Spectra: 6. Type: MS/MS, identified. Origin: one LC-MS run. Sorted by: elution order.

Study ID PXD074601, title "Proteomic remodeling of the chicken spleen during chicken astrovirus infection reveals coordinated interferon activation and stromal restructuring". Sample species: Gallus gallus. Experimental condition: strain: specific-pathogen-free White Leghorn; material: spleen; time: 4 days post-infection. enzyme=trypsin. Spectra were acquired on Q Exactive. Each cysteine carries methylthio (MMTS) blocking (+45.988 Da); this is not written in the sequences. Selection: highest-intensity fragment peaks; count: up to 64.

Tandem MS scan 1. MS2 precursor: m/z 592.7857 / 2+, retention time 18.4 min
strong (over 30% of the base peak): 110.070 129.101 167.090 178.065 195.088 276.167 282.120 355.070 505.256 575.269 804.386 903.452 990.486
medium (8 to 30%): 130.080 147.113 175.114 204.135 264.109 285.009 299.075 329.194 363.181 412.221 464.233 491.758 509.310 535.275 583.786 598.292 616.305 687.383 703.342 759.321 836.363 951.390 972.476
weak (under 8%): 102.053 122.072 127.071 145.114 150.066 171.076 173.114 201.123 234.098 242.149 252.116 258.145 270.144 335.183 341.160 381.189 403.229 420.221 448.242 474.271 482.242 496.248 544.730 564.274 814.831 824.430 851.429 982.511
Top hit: GHSVTSPQDTR
Estimated confidence: confident
Monoisotopic mass: 1183.5582 Da | Share of listed intensity explained: 50% | Measured neutral mass: 1183.557 Da | Order not shown by the fragments: P7-D9, T10-R11
Fragment annotation:
110.07	imm H
195.09	b2+
201.12	int VT
264.11	b3-H2O+
276.17	y2+
282.12	b3+
363.18	b4-H2O+
381.19	b4+
564.27	y10++
583.79	precursor-H2O++
598.29	y5-H2O+
616.31	y5+
703.34	y6+
804.39	y7+
903.45	y8+
972.48	y9-H2O+
990.49	y9+

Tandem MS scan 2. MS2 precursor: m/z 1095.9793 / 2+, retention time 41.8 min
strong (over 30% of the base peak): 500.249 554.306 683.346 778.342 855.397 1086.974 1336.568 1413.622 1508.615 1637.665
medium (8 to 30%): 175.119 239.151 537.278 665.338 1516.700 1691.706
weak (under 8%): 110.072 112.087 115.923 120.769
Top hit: VREDYDSVEQDGDEPGPQR
Estimated confidence: probable
Monoisotopic mass: 2189.9461 Da | Share of listed intensity explained: 96% | From protein: RNA binding motif protein 8A (RBM8A, A0A8V1ADP2) | Measured neutral mass: 2189.944 Da | Order not shown by the fragments: V1-D4, Y5-D6, S7-D11, G12-D13, P15-Q18
Fragment annotation:
112.09	imm R-NH3
175.12	y1+
239.15	b2-NH3+
500.25	b4+
537.28	y5-NH3+
554.31	y5+
665.34	y6-H2O+
683.35	y6+
778.34	b6+
855.40	y8+
1086.97	precursor-H2O++
1336.57	b11+
1413.62	y13+
1508.62	b13+
1637.67	b14+
1691.71	y15+

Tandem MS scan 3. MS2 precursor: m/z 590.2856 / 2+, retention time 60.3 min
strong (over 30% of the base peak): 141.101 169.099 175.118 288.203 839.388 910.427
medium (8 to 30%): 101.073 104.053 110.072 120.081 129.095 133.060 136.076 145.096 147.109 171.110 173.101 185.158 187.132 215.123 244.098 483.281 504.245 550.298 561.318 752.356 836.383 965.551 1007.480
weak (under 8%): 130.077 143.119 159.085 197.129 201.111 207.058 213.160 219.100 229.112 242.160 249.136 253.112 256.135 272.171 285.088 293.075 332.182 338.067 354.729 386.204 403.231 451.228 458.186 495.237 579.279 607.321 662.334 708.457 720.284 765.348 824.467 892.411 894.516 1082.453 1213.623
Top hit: TAPASSDFDLR
Estimated confidence: confident
Monoisotopic mass: 1178.5568 Da | Share of listed intensity explained: 54% | From protein: Dedicator of cytokinesis 8 (DOCK8, A0A8V0Y442) | Measured neutral mass: 1178.557 Da | Order not shown by the fragments: T1-A2, S6-D7
Fragment annotation:
120.08	imm F
141.10	int AP-CO
145.10	a2+
169.10	int AP
175.12	y1+
288.20	y2+
386.20	y3-NH3+
403.23	y3+
458.19	int PASSD
495.24	y9-H2O++
504.25	y9++
550.30	y4+
752.36	y6+
839.39	y7+
892.41	y8-H2O+
910.43	y8+
1007.48	y9+

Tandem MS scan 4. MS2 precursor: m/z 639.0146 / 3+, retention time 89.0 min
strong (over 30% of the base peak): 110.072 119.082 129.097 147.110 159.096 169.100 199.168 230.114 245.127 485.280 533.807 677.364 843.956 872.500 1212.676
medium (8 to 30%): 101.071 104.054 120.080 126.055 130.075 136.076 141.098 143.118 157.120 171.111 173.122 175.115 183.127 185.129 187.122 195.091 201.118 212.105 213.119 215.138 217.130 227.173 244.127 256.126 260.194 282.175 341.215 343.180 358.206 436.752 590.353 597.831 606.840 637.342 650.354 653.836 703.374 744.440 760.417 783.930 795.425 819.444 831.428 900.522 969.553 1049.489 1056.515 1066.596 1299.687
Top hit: TQLSSVSPNTGVSHFIIK
Estimated confidence: probable
Monoisotopic mass: 1914.0211 Da | Share of listed intensity explained: 23% | Measured neutral mass: 1914.022 Da | Order not shown by the fragments: T1-Q2, L3-V6, P8-T10, G11-V12, S13-I16
Fragment annotation:
101.07	imm Q
110.07	imm H
120.08	imm F
147.11	y1+
212.11	b2-H2O+
230.11	b2+
244.13	int GVS
260.19	y2+
597.83	y11-H2O++
606.84	y11++
650.35	y12++
703.37	b7+
744.44	y6+
900.52	y8+
1212.68	y11+
1299.69	y12+

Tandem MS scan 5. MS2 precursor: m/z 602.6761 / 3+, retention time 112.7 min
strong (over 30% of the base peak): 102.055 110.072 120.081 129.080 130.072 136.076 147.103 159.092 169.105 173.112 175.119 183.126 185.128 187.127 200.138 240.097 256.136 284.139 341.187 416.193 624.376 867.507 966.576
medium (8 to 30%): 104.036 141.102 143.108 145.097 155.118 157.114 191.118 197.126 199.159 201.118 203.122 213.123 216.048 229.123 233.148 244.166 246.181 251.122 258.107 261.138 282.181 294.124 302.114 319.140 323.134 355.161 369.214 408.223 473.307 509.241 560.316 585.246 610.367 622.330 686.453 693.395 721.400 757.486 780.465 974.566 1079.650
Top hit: EQTLSPAIVSGLHNIVK
Estimated confidence: confident
Monoisotopic mass: 1805.0047 Da | Share of listed intensity explained: 23% | From protein: Protein transport protein Sec31A (SEC31A, Q5F3X8) | Measured neutral mass: 1805.006 Da | Order not shown by the fragments: E1-Q2, T3-S5, P6-A7, G11-L12, N14-I15, V16-K17
Fragment annotation:
102.06	a1+
110.07	imm H
240.10	b2-H2O+
246.18	y2+
258.11	b2+
282.18	int PAI
369.21	int LSPA
473.31	y4+
610.37	y5+
624.38	y12++
780.47	y7+
867.51	y8+
966.58	y9+
1079.65	y10+

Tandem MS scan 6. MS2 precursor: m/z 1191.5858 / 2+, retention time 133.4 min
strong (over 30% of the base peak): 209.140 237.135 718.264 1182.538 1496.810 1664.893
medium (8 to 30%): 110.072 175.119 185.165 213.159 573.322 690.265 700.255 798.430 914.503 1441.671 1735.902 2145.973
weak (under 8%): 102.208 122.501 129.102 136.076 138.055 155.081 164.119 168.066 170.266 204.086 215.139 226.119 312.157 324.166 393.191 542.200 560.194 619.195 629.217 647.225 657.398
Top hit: HVSSCSAPAPLTAAEQELQQIR
Estimated confidence: probable
Monoisotopic mass: 2381.1468 Da | Share of listed intensity explained: 65% | From protein: Twinfilin-2 (TWF2, Q5ZM35) | Measured neutral mass: 2381.157 Da | Order not shown by the fragments: H1-V2, S4-C5, P8-A9, P10-E15, Q16-E17, L18-I21
Fragment annotation:
110.07	imm H
175.12	y1+
209.14	a2+
215.14	int LT
237.14	b2+
324.17	b3+
393.19	b4-H2O+
560.19	b5+
629.22	b6-H2O+
647.23	b6+
657.40	y5+
690.27	a7+
700.26	b7-H2O+
718.26	b7+
914.50	y7+
1496.81	y13+
1664.89	y15+